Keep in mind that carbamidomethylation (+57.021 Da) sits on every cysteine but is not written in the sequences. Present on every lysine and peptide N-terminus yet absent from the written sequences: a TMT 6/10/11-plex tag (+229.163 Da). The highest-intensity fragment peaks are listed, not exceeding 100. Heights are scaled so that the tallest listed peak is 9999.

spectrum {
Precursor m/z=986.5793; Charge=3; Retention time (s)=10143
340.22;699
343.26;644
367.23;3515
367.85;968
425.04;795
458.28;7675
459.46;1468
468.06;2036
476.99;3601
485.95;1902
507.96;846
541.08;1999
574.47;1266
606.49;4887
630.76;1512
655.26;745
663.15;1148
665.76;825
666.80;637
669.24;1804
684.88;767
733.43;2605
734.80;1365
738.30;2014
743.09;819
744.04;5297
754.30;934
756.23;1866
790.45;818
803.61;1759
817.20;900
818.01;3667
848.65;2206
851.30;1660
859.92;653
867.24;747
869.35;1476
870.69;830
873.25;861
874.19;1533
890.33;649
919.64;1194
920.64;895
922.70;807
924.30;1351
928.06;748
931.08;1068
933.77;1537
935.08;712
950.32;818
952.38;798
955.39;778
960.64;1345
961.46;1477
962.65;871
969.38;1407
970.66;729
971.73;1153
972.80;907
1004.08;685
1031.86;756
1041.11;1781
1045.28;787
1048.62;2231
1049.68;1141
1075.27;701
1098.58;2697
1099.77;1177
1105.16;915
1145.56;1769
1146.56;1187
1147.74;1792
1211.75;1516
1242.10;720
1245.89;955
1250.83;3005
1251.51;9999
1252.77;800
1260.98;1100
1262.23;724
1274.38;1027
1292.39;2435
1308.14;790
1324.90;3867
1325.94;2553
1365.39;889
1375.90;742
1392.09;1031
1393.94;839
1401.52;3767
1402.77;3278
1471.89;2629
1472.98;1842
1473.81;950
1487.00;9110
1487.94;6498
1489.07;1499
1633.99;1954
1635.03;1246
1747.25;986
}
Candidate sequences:
1) IDPNSLTQLLFPQ[Deamidated]LVEADKK | secure
Formula: C127[13C]12H228N27[15N]3O39
Error: +2.3 ppm
Share of listed intensity explained: 46%
Source protein: Pyruvate, phosphate dikinase (PPDK, A0SNX6)
Location: 362-381
Protein's organism: Paratrimastix pyriformis
Residues the ladder does not order: P3-L6, P12-L14
Fragment assignments: 733.43 y2 | 367.23 y2^2 | 848.65 y3 | 425.04 y3^2 | 919.64 y4 | 1048.62 y5 | 1147.74 y6 | 574.47 y6^2 | 1487.00 y9 | 744.04 y9^2 | 1633.99 y10 | 874.19 y11^2 | 1045.28 y14^2 | 1250.83 y18^2 | 1308.14 y19^2 | 343.26 b1 | 458.28 b2 | 970.66 b7 | 1098.58 b8 | 1211.75 b9 | 606.49 b9^2 | 1324.90 b10 | 663.15 b10^2 | 1471.89 b11 | 459.46 b2+i | 920.64 y4+i | 1049.68 y5+i | 1099.77 b8+i | 1325.94 b10+i | 1472.98 b11+i | 1487.94 y9+i | 1635.03 y10+i

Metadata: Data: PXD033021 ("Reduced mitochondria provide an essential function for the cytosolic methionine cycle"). The analysed material came from Paratrimastix pyriformis. Recorded for this sample: material: cells; tmt channels: differential centrifugation subcellular fractions (LOPIT). Digestion of the proteins employed trypsin. Fragmentation was carried out by CID, with Orbitrap Fusion as the instrument. Expect fragment mass errors of up to 0.5 m/z.